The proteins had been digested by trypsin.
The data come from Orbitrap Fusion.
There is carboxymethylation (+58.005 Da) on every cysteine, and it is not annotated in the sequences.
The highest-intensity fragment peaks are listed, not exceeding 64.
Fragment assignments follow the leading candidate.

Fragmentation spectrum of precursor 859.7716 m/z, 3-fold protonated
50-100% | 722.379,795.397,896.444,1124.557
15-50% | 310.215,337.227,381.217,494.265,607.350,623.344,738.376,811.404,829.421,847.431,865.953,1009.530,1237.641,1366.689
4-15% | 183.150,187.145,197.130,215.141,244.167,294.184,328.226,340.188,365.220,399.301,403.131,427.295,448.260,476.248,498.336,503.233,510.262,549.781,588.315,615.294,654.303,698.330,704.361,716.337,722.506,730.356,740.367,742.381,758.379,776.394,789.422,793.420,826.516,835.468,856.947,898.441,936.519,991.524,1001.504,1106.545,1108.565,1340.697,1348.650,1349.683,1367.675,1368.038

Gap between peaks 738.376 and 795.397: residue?
The difference is 57.021, which corresponds to glycine (G), residue mass 57.021.

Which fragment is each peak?
187.145 (a2), 197.130 (b2-H2O), 215.141 (b2), 294.184 (y2), 310.215 (b3-H2O), 328.226 (b3), 340.188 (internal PLE), 365.220 (internal PGPL), 381.217 (y3), 399.301 (a4), 427.295 (b4), 494.265 (internal PGPLE), 510.262 (y4), 588.315 (b5), 607.350 (internal PGPLEL), 623.344 (y5), 738.376 (y6), 758.379 (b7-H2O), 776.394 (b7), 795.397 (y7), 829.421 (b8-H2O), 847.431 (b8), 856.947 (y16-H2O++), 865.953 (y16++), 896.444 (y8), 991.524 (y9-H2O), 1001.504 (b10), 1009.530 (y9), 1106.545 (y10-H2O), 1124.557 (y10), 1237.641 (y11), 1340.697 (b13), 1366.689 (y12)

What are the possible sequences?
LTLVCSTAPGPLELDLTGDLESFK (0.99)

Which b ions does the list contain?
b2, b3, b4, b5, b7, b8, b10 and b13.

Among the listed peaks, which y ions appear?
y2, y3, y4, y5, y6, y7, y8, y9, y10, y11, y12 and y16.

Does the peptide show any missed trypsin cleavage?
No missed sites.